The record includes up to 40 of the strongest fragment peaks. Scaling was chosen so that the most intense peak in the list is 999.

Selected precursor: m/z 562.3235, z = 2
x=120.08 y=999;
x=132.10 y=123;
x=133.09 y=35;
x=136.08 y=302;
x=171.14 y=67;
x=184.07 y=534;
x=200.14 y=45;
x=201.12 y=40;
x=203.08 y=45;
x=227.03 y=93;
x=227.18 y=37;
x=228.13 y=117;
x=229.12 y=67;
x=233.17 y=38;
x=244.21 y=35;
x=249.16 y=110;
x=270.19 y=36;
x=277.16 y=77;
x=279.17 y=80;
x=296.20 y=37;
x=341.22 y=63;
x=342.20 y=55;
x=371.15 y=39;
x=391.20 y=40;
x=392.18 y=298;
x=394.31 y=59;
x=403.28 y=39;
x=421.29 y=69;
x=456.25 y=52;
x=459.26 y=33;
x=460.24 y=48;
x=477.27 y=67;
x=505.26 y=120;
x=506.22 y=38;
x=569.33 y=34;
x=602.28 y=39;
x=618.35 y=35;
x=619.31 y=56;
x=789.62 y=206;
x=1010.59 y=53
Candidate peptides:
* YLDIINLFL: very high, 99%
Mods: none | Molecular formula: C56H86N10O14 | Calculated monoisotopic mass: 1122.6325 Da | Matched intensity: 62% | Neutral mass: 1122.632 Da
Fragment matches: 120.08 is Imm-F, 132.10 is y1, 136.08 is Imm-Y, 200.14 is int IN-28, 201.12 is int LD-28, 227.18 is int II, 228.13 is int IN, 229.12 is int LD, 249.16 is a2, 277.16 is b2, 279.17 is y2, 341.22 is int IIN, 342.20 is int LDI, 392.18 is b3, 456.25 is int DIIN, 477.27 is a4, 505.26 is b4, 618.35 is b5

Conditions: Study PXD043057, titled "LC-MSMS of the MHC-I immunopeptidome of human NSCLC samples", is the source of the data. Organism of origin: Homo sapiens. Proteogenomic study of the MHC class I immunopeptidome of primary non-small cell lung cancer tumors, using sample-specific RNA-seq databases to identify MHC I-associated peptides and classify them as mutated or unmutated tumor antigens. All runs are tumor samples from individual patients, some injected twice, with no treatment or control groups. Experimental condition: material: lung tumor tissue; clinical group: non-small cell lung carcinoma; extract: MHC class I immunoprecipitation (W6/32), eluted peptides. Data were acquired on peptides that had not been treated with a protease. What were the spectra measured on? orbitrap.